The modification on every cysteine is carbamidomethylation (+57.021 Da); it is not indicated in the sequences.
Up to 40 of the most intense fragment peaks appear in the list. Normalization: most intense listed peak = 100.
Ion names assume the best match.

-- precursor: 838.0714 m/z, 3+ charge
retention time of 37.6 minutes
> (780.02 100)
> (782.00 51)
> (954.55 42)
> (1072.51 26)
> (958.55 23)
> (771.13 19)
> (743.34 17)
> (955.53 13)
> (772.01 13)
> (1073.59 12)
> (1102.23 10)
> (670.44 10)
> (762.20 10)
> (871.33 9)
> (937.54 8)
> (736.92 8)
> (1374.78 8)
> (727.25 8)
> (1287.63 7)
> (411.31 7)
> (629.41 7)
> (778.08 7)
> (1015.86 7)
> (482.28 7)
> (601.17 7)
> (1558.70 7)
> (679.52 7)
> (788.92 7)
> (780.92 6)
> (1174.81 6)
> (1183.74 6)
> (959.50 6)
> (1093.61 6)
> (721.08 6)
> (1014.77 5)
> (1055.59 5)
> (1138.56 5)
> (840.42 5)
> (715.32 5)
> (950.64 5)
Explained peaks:
411.31,y_3
482.28,y_4
629.41,y_5
743.34,y_6
871.33,y_7
958.55,y_8
1072.51,y_9
1287.63,y_11
1374.78,y_12
1558.70,y_14
780.02,y_14++
727.25,b_7
840.42,b_8
954.55,b_9
1138.56,b_11
721.08,b_14++
778.08,b_15++
1102.23,b_21++
1055.59,y_9-NH3
771.13,y_14-H2O++
937.54,b_9-NH3
1174.81,b_22-H2O++
955.53,b_9 isotope
959.50,y_8 isotope
1073.59,y_9 isotope
Putative peptide: VAKNAQN[+0.9840]INPSSSQNSQNFATYK (prob. 40%); else VAKN[+0.9840]AQNINPSSSQNSQNFATYK (prob. 30%); else VAKNAQ[+0.9840]NINPSSSQNSQNFATYK (prob. 20%)
Protein match: Glutamate receptor 2 (Gria2, P23819)
Location: 848-870
Measured neutral mass: 2511.192 Da

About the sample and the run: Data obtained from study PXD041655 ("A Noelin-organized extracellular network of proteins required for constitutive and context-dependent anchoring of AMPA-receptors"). The study's record names Mus musculus and Rattus norvegicus. Experimental condition: method: Orbitrap Elite, nanoLC-MS/MS, CID top-10, positive; genotype: Noelin-1/2/3 triple knockout; treatment: affinity purification with anti-GluA1-4 antibody mix. The proteins were cleaved with trypsin. The peptide ions were fragmented by CID. The fragment scans are low resolution (about ±0.5 m/z).